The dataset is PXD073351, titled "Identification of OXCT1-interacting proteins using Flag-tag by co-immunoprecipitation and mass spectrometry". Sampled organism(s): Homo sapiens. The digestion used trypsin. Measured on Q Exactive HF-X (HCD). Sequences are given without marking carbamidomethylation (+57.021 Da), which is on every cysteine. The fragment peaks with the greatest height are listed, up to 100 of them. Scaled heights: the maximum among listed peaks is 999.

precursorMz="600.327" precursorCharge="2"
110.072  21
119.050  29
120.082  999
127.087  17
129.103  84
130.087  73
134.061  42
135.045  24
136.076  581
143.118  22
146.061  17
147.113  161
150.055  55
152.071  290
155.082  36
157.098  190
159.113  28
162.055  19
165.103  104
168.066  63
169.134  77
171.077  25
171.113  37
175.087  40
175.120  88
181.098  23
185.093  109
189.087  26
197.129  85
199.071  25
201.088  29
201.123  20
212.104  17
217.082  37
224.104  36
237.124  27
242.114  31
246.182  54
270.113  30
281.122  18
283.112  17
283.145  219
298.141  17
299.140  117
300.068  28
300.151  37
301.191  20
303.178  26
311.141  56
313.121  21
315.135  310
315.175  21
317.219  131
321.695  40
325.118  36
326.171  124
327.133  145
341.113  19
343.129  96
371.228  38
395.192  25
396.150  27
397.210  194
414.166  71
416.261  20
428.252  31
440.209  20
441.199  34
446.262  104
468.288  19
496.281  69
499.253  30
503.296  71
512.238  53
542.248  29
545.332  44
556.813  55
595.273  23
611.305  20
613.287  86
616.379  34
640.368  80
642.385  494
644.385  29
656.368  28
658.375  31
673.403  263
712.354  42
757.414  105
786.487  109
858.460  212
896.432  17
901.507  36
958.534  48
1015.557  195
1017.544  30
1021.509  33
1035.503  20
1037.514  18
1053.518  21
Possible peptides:
1. SPGGDIGLSLQR | 99%
Modifications: none; Elemental formula: C50H86N16O18; Calculated monoisotopic mass: 1198.6306 Da; Matched intensity: 19%; Protein: Interferon regulatory factor 1 (IRF1, P10914); Species: Homo sapiens; Neutral mass: 1198.639 Da; Termini: one end was not made by the enzyme
Peak identities: a2 (157.098), y1 (175.120), b2 (185.093), b3-H2O (224.104), b3 (242.114), b4-H2O (281.122), b4 (299.140), y2 (303.178), b5-H2O (396.150), b5 (414.166), y3 (416.261), y4 (503.296), y11^2 (556.813), y5 (616.379), y6-NH3 (656.368), y6 (673.403), y7 (786.487), y8 (901.507), y9 (958.534), y10 (1015.557)